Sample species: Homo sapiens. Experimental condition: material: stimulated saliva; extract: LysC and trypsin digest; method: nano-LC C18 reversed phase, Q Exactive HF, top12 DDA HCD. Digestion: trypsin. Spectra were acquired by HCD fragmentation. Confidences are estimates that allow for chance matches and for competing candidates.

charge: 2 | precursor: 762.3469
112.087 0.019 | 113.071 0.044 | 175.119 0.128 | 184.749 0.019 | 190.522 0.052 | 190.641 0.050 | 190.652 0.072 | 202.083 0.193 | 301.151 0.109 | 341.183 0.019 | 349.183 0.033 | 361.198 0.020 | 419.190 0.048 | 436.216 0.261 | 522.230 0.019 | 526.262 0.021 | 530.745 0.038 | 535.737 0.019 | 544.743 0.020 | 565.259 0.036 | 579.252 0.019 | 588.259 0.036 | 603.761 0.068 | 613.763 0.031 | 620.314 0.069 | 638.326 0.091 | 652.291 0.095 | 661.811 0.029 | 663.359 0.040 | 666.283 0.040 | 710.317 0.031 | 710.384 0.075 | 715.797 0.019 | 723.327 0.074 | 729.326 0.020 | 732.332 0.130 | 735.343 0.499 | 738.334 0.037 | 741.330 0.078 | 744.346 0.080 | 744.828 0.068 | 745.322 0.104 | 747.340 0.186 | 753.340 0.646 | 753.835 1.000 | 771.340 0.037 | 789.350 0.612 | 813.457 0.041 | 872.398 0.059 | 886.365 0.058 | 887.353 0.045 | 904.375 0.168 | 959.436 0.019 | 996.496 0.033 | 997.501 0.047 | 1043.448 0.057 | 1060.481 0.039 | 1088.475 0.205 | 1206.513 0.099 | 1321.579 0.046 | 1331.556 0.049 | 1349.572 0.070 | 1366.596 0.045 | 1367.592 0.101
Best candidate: SNVYRDHSESSSR
Chance of being right: 99%
Competing matches: none found
Mods: none | Calculated mass: 1522.6760 Da | Backbone bonds with an ion: 10 of 12 | Protein: Protein LEG1 homolog (LEG1, Q6P5S2) | Position in protein: 312-324 | Organism: Homo sapiens
Explained peaks:
112.087	immonium R-NH3
175.119	y(1)
202.083	b(2)
301.151	b(3)
349.183	y(3)
419.190	y(4)-NH3
436.216	y(4)
522.230	y(9)-NH3++
530.745	y(9)++
535.737	b(9)-H2O++
544.743	b(9)++
565.259	y(5)
579.252	b(10)-H2O++
588.259	b(10)++
603.761	y(10)-NH3++
620.314	b(5)
652.291	y(6)
661.811	y(11)++
666.283	b(12)-H2O++
710.317	y(12)-NH3++
735.343	b(6)
753.340	p-H2O++
753.835	p-NH3++
771.340	y(7)-H2O
789.350	y(7)
872.398	b(7)
886.365	y(8)-H2O
887.353	y(8)-NH3
904.375	y(8)
959.436	b(8)
1043.448	y(9)-NH3
1060.481	y(9)
1088.475	b(9)
1206.513	y(10)-NH3
1321.579	a(12)
1331.556	b(12)-H2O
1349.572	b(12)